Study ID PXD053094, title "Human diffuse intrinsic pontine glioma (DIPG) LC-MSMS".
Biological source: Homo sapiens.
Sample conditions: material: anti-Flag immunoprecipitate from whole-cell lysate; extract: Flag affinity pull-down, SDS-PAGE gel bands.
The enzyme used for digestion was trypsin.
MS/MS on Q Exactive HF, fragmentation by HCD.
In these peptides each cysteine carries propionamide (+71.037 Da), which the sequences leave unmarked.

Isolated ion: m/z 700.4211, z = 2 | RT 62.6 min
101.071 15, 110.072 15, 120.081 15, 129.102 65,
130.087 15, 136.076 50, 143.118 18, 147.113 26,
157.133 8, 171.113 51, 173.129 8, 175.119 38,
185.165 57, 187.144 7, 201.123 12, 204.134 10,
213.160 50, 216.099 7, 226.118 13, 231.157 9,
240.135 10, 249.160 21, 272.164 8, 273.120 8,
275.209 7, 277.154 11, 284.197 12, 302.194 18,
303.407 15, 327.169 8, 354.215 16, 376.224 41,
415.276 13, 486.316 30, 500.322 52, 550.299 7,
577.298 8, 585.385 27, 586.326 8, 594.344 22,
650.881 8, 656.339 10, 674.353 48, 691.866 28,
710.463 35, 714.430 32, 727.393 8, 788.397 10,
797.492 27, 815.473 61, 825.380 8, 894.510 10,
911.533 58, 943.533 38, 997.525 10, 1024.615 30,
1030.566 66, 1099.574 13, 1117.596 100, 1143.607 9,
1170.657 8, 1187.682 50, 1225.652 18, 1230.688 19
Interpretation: VIYINSPLPQKK
How sure: almost certain, 99%
Next best: none
Mass error: +3.0 ppm
Explained intensity: 42%
Bond coverage: 9 of 11
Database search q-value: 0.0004
Source protein: Little elongation complex subunit 2 (ICE2, Q659A1)
Organism: Homo sapiens
Observed mass: 1398.828 Da
Order not shown by the fragments: P7-L8, P9-Q10
Identified fragments:
y1	147.11
y2	275.21
y4	500.32
y6	710.46
y7	797.49
y8	911.53
y9	1024.62
y10	1187.68
y10++	594.34
y11++	650.88
b2	213.16
b3	376.22
y1-H2O	129.10
y1-NH3	130.09
y8-NH3	894.51
y10-NH3	1170.66
b5-NH3	586.33
a2	185.17
int. PQK	354.22
imm. Q	101.07
imm. Y	136.08